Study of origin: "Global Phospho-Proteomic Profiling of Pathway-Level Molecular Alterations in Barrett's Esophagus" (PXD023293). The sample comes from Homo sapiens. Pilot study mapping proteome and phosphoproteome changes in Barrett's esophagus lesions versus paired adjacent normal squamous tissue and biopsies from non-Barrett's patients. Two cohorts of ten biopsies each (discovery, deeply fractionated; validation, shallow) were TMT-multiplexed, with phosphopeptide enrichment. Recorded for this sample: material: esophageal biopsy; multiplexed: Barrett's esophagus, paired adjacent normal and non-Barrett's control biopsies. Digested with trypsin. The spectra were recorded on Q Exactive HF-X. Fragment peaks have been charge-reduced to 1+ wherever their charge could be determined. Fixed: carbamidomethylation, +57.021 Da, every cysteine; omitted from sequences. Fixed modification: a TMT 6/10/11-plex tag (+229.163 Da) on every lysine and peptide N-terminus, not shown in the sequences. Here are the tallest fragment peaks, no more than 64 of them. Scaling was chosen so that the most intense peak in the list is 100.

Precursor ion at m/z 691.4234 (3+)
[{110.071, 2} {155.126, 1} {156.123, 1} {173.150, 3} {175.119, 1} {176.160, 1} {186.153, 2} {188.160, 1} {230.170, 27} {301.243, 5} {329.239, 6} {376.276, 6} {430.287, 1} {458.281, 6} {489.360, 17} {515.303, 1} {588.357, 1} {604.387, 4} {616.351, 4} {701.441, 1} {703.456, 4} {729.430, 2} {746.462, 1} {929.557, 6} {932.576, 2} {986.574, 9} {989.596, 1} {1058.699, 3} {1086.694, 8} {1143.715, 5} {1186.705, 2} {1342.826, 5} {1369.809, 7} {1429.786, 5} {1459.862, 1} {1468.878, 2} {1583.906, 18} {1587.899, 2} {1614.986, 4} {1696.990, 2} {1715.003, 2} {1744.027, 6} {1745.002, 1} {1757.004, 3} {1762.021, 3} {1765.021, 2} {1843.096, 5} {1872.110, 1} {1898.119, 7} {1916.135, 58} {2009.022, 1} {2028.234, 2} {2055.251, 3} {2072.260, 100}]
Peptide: VEGTLKGPEVDLK
ID confidence: 0.99
PTMs: only the fixed ones; Calculated mass: 2071.2497 Da; Error: -0.7 ppm; Cleavages seen: 11 of 12; Protein match: Neuroblast differentiation-associated protein AHNAK (AHNAK, Q09666); Observed mass: 2071.248 Da; Residues whose order the peaks leave open: P8-E9
Peak annotations: 230.170 whole tag | 301.243 a1 | 329.239 b1 | 376.276 y1 | 430.287 a2 | 458.281 b2 | 489.360 y2 | 515.303 b3 | 588.357 a4 | 604.387 y3 | 616.351 b4 | 701.441 a5 | 703.456 y4 | 729.430 b5 | 929.557 y6 | 986.574 y7 | 1058.699 a6 | 1086.694 b6 | 1143.715 b7 | 1369.809 b9 | 1468.878 b10 | 1583.906 b11 | 1614.986 y11 | 1696.990 b12 | 1744.027 y12 | 2072.260 parent